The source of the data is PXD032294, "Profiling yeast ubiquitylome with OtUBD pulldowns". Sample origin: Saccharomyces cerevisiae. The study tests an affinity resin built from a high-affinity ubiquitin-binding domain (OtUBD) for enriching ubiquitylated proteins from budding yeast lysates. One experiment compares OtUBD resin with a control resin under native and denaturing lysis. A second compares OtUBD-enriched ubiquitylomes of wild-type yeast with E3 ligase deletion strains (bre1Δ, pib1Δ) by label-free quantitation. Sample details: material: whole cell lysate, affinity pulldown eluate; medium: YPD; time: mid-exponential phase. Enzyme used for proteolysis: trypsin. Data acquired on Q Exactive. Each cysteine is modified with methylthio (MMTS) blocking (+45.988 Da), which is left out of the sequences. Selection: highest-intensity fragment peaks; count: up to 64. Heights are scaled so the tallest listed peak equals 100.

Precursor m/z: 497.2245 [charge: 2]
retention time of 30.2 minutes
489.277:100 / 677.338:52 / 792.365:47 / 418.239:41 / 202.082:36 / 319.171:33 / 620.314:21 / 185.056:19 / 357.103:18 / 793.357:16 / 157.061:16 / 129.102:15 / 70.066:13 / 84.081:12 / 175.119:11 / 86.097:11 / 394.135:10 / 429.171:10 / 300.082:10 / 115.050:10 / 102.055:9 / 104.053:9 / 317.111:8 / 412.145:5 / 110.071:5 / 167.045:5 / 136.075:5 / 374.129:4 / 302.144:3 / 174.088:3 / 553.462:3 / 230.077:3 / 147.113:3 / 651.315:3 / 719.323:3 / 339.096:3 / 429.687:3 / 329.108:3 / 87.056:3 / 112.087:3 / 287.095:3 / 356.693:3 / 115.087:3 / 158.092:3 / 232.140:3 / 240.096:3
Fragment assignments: 175.12 y1 +R, 232.14 y2 +G, 319.17 y3 +S, 418.24 y4 +V, 489.28 y5 +A, 620.31 y6 +M, 677.34 y7 +G, 792.37 y8 +D, 202.08 b2 +SN, 317.11 b3 +D, 374.13 b4 +G, 158.09 y1-NH3, 302.14 y3-NH3, 185.06 b2-NH3, 300.08 b3-NH3, 357.10 b4-NH3, 174.09 a2, 230.08 internal ND, 87.06 imm. N, 104.05 imm. M, 112.09 imm. R-NH3
Rank 1: SNDGMAVSGR
Certainty: 0.99
Monoisotopic mass: 992.4345 Da | Backbone bonds with an ion: 8 of 9 | Protein: E3 ubiquitin-protein ligase RSP5 (RSP5, P39940) | Species: Saccharomyces cerevisiae